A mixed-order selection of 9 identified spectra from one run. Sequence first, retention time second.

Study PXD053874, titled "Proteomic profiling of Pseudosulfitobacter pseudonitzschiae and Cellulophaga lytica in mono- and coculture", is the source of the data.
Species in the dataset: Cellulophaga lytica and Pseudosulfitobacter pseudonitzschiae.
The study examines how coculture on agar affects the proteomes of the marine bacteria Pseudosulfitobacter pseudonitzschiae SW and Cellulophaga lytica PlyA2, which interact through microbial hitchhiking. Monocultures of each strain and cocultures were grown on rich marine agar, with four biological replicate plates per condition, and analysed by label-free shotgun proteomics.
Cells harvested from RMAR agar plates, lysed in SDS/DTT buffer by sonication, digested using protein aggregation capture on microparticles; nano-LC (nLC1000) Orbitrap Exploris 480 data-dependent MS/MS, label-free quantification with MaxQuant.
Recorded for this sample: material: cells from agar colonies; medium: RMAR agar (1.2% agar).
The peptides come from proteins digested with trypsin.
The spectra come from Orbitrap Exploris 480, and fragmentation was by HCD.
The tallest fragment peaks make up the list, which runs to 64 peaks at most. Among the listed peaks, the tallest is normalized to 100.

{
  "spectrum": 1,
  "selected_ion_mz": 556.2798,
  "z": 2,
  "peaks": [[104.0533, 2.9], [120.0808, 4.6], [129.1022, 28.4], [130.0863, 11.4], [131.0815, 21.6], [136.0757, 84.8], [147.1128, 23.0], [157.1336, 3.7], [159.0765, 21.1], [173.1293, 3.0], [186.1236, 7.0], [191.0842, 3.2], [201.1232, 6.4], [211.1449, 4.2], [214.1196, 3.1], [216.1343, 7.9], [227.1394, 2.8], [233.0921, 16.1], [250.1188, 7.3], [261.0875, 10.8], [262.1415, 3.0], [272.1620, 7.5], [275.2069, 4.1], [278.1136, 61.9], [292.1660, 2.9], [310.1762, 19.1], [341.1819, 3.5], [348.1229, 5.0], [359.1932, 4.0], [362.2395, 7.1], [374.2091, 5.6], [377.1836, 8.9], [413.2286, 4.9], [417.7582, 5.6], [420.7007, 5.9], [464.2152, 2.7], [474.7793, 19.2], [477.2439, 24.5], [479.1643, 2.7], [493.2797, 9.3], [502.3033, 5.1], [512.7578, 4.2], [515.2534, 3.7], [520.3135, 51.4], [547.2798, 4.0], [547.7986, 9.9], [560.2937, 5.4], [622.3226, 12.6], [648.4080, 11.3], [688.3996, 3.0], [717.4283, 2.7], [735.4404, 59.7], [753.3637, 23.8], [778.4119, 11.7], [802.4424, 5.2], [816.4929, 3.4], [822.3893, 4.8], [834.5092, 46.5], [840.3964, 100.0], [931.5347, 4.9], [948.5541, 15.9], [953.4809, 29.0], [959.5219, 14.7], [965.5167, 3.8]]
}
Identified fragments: 147.1128 [y1], 275.2069 [y2], 362.2395 [y3], 493.2797 [y4], 622.3226 [y5], 753.3637 [y6], 377.1836 [y6^2], 840.3964 [y7], 420.7007 [y7^2], 953.4809 [y8], 477.2439 [y8^2], 512.7578 [y9^2], 159.0765 [b2], 272.1620 [b3], 359.1932 [b4], 129.1022 [y1-H2O], 130.0863 [y1-NH3], 822.3893 [y7-H2O], 341.1819 [b4-H2O], 131.0815 [a2], 348.1229 [int SME], 479.1643 [int SMEM], 104.0533 [immonium M]
Ranking:
1. SAISMEMSKK	secure
Probably mixed in: YNVSKPIYK/2 at m/z 556.31, with 278.1136 [b2], 310.1762 [y2], 464.2152 [b4], 520.3135 [y4], 648.4080 [y5], 735.4404 [y6], 802.4424 [b7], 834.5092 [y7], 948.5541 [y8]
Elution time: 14.6 minutes

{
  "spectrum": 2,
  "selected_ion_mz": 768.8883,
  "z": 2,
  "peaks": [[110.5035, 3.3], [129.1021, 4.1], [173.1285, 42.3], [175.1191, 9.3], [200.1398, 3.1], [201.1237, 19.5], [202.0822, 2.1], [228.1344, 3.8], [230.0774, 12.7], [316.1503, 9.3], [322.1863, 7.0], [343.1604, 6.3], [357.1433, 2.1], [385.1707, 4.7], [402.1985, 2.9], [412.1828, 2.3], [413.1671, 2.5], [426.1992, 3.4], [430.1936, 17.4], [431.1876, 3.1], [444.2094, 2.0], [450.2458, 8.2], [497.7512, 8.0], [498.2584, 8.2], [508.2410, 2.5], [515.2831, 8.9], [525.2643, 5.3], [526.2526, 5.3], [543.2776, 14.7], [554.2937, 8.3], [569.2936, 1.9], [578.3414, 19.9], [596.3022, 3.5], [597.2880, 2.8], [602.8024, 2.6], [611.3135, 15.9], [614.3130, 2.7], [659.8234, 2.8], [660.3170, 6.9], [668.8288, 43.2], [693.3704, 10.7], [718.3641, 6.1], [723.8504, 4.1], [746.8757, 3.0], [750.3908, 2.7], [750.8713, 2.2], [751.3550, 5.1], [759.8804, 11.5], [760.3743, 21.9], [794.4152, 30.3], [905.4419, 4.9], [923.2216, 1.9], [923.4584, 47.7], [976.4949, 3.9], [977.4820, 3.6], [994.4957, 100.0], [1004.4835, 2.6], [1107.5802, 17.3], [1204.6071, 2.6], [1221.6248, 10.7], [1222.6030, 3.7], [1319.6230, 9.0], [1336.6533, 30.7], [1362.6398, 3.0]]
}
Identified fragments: 175.1191 [y1], 322.1863 [y2], 450.2458 [y3], 578.3414 [y4], 693.3704 [y5], 794.4152 [y6], 923.4584 [y7], 994.4957 [y8], 497.7512 [y8^2], 1107.5802 [y9], 554.2937 [y9^2], 1221.6248 [y10], 611.3135 [y10^2], 1336.6533 [y11], 668.8288 [y11^2], 718.3641 [y12^2], 201.1237 [b2], 316.1503 [b3], 430.1936 [b4], 543.2776 [b5], 614.3130 [b6], 905.4419 [y7-H2O], 1204.6071 [y10-NH3], 602.8024 [y10-NH3^2], 1319.6230 [y11-NH3], 659.8234 [y11-H2O^2], 660.3170 [y11-NH3^2], 412.1828 [b4-H2O], 413.1671 [b4-NH3], 525.2643 [b5-H2O], 526.2526 [b5-NH3], 596.3022 [b6-H2O], 597.2880 [b6-NH3], 173.1285 [a2], 402.1985 [a4], 515.2831 [a5], 759.8804 [p-H2O^2], 760.3743 [p-NH3^2], 200.1398 [int NL-CO], 202.0822 [int DN-CO], 228.1344 [int NL], 230.0774 [int DN], 343.1604 [int DNL]
Ranking:
1. TVDNLAETDKQFR	secure
Elution time: 19.1 minutes

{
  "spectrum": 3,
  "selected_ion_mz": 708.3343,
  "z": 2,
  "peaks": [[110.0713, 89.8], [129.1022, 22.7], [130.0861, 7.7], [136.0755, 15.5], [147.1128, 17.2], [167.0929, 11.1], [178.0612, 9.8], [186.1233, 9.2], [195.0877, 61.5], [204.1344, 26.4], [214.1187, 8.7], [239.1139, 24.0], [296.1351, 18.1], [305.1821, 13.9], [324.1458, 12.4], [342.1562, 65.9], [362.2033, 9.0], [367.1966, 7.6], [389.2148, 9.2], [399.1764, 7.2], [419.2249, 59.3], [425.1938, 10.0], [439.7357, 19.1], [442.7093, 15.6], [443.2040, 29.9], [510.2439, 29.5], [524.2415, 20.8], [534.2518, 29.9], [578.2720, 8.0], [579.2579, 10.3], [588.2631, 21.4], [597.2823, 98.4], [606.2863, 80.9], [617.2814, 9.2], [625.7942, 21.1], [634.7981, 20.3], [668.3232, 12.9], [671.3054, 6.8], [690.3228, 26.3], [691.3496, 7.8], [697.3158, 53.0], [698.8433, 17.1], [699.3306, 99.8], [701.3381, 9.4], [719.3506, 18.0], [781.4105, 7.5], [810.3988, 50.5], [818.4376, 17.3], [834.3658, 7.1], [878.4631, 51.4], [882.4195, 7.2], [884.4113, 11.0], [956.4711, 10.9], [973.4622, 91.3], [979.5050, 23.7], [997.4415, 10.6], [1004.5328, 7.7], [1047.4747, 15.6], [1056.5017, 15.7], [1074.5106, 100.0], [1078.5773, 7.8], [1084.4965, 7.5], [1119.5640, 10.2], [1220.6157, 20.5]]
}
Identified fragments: 147.1128 [y1], 204.1344 [y2], 305.1821 [y3], 362.2033 [y4], 419.2249 [y5], 534.2518 [y6], 697.3158 [y7], 810.3988 [y8], 973.4622 [y9], 1074.5106 [y10], 606.2863 [y11^2], 634.7981 [y12^2], 342.1562 [b3], 443.2040 [b4], 719.3506 [b6], 882.4195 [b7], 997.4415 [b8], 129.1022 [y1-H2O], 130.0861 [y1-NH3], 186.1233 [y2-H2O], 1056.5017 [y10-H2O], 597.2823 [y11-H2O^2], 625.7942 [y12-H2O^2], 324.1458 [b3-H2O], 425.1938 [b4-H2O], 701.3381 [b6-H2O], 699.3306 [p-H2O^2], 167.0929 [int GH-CO], 195.0877 [int GH], 239.1139 [int HT], 296.1351 [int GHT], 110.0713 [immonium H], 136.0755 [immonium Y]
Ranking:
1. FGHTYLYDGGTGK	secure
Probably mixed in: VNPHHGGQGYVTPIDSVGYK/3 at m/z 709.02, with 214.1187 [b2], 367.1966 [y3], 668.3232 [y6], 781.4105 [y7], 878.4631 [y8], 884.4113 [b9], 979.5050 [y9], 1047.4747 [b10], 1078.5773 [y10]
Elution time: 19.8 minutes

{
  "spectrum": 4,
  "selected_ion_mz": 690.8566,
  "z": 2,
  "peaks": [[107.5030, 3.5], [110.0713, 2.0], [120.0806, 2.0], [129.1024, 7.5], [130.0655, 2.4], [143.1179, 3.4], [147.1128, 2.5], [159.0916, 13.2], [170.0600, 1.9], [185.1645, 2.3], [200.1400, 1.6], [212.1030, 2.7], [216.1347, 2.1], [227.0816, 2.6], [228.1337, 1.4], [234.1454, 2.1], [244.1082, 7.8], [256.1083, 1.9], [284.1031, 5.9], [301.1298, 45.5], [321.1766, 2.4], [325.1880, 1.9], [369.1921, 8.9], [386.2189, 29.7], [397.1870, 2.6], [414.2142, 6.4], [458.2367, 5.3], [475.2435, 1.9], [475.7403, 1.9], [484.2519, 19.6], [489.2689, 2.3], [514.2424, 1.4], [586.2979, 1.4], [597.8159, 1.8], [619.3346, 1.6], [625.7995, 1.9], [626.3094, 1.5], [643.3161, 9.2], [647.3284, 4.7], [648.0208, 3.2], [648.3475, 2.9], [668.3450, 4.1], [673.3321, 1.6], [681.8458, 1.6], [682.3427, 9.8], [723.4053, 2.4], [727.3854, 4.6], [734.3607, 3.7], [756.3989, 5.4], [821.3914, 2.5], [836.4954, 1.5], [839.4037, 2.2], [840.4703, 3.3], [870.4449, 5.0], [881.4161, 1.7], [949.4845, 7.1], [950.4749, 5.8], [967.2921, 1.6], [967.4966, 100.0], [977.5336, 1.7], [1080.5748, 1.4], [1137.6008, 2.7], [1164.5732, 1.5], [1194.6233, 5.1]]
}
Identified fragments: 147.1128 [y1], 234.1454 [y2], 321.1766 [y3], 458.2367 [y4], 586.2979 [y5], 643.3161 [y6], 756.3989 [y7], 870.4449 [y8], 967.4966 [y9], 484.2519 [y9^2], 1080.5748 [y10], 1137.6008 [y11], 1194.6233 [y12], 597.8159 [y12^2], 244.1082 [b2], 301.1298 [b3], 414.2142 [b4], 129.1024 [y1-H2O], 216.1347 [y2-H2O], 949.4845 [y9-H2O], 950.4749 [y9-NH3], 475.2435 [y9-H2O^2], 475.7403 [y9-NH3^2], 386.2189 [a4], 681.8458 [p-H2O^2], 682.3427 [p-NH3^2], 200.1400 [int NL-CO], 212.1030 [int PN], 228.1337 [int NL], 325.1880 [int IPN], 647.3284 [int PNLGQH], 110.0713 [immonium H], 159.0916 [immonium W]
Ranking:
1. WGGIPNLGQHSSK	secure
Elution time: 25.4 minutes

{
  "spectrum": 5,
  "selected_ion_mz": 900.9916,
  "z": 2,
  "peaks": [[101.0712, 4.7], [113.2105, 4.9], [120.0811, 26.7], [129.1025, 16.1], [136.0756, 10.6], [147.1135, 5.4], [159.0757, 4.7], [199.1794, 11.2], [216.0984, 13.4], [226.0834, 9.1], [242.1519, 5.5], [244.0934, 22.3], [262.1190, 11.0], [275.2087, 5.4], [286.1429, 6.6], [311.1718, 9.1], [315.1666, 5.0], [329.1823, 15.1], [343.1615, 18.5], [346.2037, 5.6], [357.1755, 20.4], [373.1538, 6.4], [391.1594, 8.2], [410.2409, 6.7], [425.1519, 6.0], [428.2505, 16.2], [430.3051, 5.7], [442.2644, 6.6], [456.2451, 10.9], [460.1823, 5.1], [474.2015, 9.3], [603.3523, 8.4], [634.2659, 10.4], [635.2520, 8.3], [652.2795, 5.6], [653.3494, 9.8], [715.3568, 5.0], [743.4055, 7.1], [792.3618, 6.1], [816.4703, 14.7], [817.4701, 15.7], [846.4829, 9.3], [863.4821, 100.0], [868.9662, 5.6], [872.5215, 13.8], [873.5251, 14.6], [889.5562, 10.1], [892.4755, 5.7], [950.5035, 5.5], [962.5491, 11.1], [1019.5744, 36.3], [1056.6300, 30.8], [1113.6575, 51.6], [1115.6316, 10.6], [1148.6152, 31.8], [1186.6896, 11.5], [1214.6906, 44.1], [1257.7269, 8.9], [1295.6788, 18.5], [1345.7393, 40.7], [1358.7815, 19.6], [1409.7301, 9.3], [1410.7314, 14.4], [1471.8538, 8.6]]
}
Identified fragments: 147.1135 [y1], 430.3051 [y4], 846.4829 [y8], 1056.6300 [y10], 1113.6575 [y11], 1214.6906 [y12], 1345.7393 [y13], 242.1519 [b3], 357.1755 [b4], 456.2451 [b5], 129.1025 [y1-H2O], 329.1823 [a4], 428.2505 [a5], 892.4755 [p-NH3^2], 343.1615 [int GADV]
Ranking:
1. IGADVMTGPLSSIEGLLK	secure
Probably mixed in: ENFNFEGVPISLFMR/2 at m/z 900.44, with 244.0934 [b2], 391.1594 [b3], 863.4821 [y7], 962.5491 [y8], 1019.5744 [y9], 1148.6152 [y10], 1295.6788 [y11], 1409.7301 [y12]
Elution time: 50.7 minutes

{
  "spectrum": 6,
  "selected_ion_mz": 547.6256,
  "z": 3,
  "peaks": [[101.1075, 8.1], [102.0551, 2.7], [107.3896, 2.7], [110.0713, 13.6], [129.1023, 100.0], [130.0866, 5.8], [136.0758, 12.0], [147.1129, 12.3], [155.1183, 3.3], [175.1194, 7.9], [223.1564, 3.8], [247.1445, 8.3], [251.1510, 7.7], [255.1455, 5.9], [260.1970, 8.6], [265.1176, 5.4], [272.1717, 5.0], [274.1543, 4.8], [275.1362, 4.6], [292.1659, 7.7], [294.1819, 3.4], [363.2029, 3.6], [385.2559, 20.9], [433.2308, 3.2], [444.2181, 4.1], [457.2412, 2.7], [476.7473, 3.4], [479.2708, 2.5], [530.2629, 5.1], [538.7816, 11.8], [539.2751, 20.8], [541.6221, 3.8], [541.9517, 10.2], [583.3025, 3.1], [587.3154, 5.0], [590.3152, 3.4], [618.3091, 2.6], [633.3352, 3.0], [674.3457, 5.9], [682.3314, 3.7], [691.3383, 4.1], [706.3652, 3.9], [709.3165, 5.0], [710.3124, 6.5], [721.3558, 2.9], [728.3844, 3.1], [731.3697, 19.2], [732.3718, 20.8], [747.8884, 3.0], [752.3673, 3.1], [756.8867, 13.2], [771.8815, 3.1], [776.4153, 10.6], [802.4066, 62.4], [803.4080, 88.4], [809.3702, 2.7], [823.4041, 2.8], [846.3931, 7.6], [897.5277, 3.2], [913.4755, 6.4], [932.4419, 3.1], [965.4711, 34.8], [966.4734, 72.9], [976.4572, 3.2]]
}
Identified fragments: 147.1129 [y1], 260.1970 [y2], 590.3152 [y5], 776.4153 [y7], 913.4755 [y8], 457.2412 [y8^2], 706.3652 [y12^2], 756.8867 [y13^2], 433.2308 [b7^2], 476.7473 [b8^2], 583.3025 [b10^2], 691.3383 [b12^2], 747.8884 [b13^2], 129.1023 [y1-H2O], 130.0866 [y1-NH3], 633.3352 [y11-NH3^2], 618.3091 [b11-NH3^2], 682.3314 [b12-H2O^2], 101.1075 [a1], 541.6221 [p-H2O^3], 541.9517 [p-NH3^3], 102.0551 [immonium E], 110.0713 [immonium H]
Ranking:
1. KTEQQLHSVNSELK	secure
Probably mixed in: KYAGSSDLPR/2 at m/z 547.28, with 175.1194 [y1], 272.1717 [y2], 292.1659 [b2], 363.2029 [b3], 385.2559 [y3], 587.3154 [y5], 674.3457 [y6], 709.3165 [b7], 731.3697 [y7], 802.4066 [y8], 965.4711 [y9]
Elution time: 10.7 minutes

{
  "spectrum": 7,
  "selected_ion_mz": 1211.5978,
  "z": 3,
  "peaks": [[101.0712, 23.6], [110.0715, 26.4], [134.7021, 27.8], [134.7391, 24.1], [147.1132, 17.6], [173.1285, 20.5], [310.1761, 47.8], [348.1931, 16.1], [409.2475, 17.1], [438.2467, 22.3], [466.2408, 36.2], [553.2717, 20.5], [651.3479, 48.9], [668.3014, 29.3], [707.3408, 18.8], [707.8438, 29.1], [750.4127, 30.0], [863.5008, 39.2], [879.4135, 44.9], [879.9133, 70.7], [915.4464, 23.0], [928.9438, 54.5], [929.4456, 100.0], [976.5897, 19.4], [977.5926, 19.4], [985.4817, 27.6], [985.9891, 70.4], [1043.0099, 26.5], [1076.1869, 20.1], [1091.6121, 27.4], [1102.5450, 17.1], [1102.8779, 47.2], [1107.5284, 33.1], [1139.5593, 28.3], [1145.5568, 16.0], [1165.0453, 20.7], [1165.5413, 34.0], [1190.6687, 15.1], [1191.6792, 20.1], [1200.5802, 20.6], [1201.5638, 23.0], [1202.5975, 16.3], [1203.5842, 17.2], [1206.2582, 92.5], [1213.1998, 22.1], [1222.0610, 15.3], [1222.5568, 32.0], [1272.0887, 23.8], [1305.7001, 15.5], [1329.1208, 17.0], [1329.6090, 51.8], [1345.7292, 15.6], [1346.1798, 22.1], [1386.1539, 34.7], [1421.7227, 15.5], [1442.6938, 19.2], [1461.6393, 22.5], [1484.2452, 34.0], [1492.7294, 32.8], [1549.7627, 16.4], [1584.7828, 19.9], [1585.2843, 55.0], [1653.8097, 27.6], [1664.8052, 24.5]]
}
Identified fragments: 147.1132 [y1], 310.1761 [y2], 409.2475 [y3], 651.3479 [y5], 750.4127 [y6], 863.5008 [y7], 976.5897 [y8], 1091.6121 [y9], 1190.6687 [y10], 1305.7001 [y11], 1549.7627 [y13], 466.2408 [b4], 553.2717 [b5], 668.3014 [b6], 707.3408 [b12^2], 879.4135 [b15^2], 928.9438 [b16^2], 985.4817 [b17^2], 1222.0610 [b21^2], 1329.1208 [b23^2], 1653.8097 [b29-NH3^2], 173.1285 [a2], 438.2467 [a4], 101.0712 [immonium Q], 110.0715 [immonium H], 707.8438 [b12^2 iso1], 879.9133 [b15^2 iso1], 929.4456 [b16^2 iso1], 977.5926 [y8 iso1], 1191.6792 [y10 iso1], 1222.5568 [b21^2 iso1]
Ranking:
1. SLQHSDYITRPDSEQVINEDDVDILVNQVYK	secure
Elution time: 37.7 minutes

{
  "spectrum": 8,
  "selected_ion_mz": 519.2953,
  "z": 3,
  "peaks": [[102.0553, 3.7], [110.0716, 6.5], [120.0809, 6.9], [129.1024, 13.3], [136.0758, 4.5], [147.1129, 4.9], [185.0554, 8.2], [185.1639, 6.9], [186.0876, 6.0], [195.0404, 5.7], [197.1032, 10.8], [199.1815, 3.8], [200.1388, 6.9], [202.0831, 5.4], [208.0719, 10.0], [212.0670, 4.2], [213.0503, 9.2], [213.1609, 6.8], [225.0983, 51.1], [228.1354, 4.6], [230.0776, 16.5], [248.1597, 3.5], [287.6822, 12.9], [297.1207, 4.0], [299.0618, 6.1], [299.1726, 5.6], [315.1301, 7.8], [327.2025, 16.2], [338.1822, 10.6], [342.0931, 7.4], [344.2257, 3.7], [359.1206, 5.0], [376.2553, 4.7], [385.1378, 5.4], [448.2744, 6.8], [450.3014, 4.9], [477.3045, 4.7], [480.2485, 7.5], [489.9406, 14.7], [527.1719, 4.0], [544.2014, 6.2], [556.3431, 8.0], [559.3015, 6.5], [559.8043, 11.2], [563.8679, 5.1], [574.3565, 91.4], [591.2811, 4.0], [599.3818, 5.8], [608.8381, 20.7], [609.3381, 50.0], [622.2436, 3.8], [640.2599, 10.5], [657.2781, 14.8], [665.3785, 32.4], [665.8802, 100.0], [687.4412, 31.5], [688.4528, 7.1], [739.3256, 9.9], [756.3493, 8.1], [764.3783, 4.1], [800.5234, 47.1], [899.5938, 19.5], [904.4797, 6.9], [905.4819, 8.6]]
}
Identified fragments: 147.1129 [y1], 248.1597 [y2], 376.2553 [y3], 477.3045 [y4], 574.3565 [y5], 287.6822 [y5^2], 687.4412 [y6], 344.2257 [y6^2], 800.5234 [y7], 899.5938 [y8], 450.3014 [y8^2], 563.8679 [y10^2], 599.3818 [y11^2], 230.0776 [b2], 359.1206 [b3], 544.2014 [b5], 657.2781 [b6], 756.3493 [b7], 129.1024 [y1-H2O], 556.3431 [y5-H2O], 212.0670 [b2-H2O], 213.0503 [b2-NH3], 342.0931 [b3-NH3], 527.1719 [b5-NH3], 640.2599 [b6-NH3], 739.3256 [b7-NH3], 202.0831 [a2], 185.1639 [int LV-CO], 186.0876 [int AN], 200.1388 [int NL-CO], 213.1609 [int LV], 228.1354 [int NL], 297.1207 [int NEA-H2O], 299.1726 [int ANL], 315.1301 [int NEA], 327.2025 [int NLV], 102.0553 [immonium E]
Ranking:
1. DNEANLVILPTKTK	secure
Elution time: 25.8 minutes

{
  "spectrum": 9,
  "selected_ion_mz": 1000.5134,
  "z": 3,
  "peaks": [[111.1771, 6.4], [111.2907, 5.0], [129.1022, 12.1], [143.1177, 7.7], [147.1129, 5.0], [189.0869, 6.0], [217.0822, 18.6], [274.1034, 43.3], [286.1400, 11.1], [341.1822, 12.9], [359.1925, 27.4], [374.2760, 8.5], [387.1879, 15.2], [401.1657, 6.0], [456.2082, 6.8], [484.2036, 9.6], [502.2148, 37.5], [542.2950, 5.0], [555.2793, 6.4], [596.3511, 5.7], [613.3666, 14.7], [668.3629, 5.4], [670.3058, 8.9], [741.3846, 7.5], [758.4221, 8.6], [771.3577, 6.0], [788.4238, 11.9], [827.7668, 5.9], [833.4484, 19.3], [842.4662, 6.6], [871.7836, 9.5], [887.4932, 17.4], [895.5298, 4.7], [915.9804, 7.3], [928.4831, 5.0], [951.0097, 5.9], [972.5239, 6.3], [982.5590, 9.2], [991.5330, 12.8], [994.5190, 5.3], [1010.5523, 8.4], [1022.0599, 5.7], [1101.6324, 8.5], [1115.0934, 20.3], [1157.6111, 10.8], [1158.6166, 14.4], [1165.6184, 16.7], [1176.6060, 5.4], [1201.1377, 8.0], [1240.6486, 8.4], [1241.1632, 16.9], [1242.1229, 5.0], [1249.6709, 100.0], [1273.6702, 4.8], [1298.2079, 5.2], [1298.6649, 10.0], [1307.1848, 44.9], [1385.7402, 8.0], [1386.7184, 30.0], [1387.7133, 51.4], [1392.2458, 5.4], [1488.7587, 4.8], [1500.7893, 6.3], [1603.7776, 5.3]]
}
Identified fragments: 147.1129 [y1], 374.2760 [y3], 788.4238 [y7], 887.4932 [y8], 1101.6324 [y10], 1273.6702 [y12], 1387.7133 [y13], 1488.7587 [y14], 1603.7776 [y15], 915.9804 [y17^2], 972.5239 [y18^2], 1022.0599 [y19^2], 1115.0934 [y21^2], 1165.6184 [y22^2], 1201.1377 [y23^2], 1249.6709 [y24^2], 1307.1848 [y25^2], 1392.2458 [y27^2], 928.4831 [y27^3], 217.0822 [b2], 274.1034 [b3], 387.1879 [b4], 502.2148 [b5], 670.3058 [b7], 771.3577 [b8], 129.1022 [y1-H2O], 982.5590 [y9-H2O], 1240.6486 [y24-H2O^2], 1241.1632 [y24-NH3^2], 1298.6649 [y25-NH3^2], 484.2036 [b5-H2O], 189.0869 [a2], 359.1925 [a4], 994.5190 [p-H2O^3], 286.1400 [int DGI], 401.1657 [int DGID], 456.2082 [int PATGE], 555.2793 [int PATGEV]
Ranking:
1. TDGIDPATGEVIKVDTNGDTIVNNADKVK	secure
Elution time: 27.6 minutes